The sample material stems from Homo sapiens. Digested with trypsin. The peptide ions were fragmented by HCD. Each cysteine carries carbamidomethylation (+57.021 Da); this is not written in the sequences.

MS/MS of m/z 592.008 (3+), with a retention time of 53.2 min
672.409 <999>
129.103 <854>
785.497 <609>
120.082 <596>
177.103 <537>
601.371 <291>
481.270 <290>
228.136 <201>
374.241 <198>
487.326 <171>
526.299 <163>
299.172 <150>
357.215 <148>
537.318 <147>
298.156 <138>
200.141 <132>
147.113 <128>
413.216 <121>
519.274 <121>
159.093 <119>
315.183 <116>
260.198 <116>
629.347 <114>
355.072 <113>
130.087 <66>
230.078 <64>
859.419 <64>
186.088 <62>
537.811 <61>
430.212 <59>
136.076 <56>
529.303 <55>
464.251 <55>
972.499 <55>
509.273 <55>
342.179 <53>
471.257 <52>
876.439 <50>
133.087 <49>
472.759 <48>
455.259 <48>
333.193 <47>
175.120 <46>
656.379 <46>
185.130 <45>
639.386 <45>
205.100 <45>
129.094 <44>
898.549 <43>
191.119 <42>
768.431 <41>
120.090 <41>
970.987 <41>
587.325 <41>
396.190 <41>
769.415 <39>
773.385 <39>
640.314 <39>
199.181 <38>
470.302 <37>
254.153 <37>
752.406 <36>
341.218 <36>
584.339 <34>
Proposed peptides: {"GFKWKDNILANLNLK": "99%"}
Mods: none | Explained intensity: 76% | Observed mass: 1773.002 Da | Order taken from the database: G1-F2, K5-N7
Labelled peaks:
  120.08 imm F
  129.10 y1-H2O
  130.09 y1-NH3
  147.11 y1
  159.09 imm W
  177.10 a2
  185.13 LA internal
  186.09 AN internal
  200.14 NI-CO internal
  205.10 b2
  228.14 NI internal
  230.08 DN internal
  260.20 y2
  299.17 LAN internal
  315.18 b3-H2O
  333.19 b3
  341.22 NIL internal
  342.18 NLN internal
  357.22 y3-NH3
  374.24 y3
  413.22 ANLN internal
  430.21 b7-NH3(2+)
  470.30 y4-NH3
  471.26 KDNI internal
  487.33 y4
  519.27 b4
  584.34 y5-NH3
  587.33 b10(2+)
  601.37 y5
  672.41 y6
  785.50 y7
  859.42 b7-NH3
  876.44 b7
  972.50 b8-NH3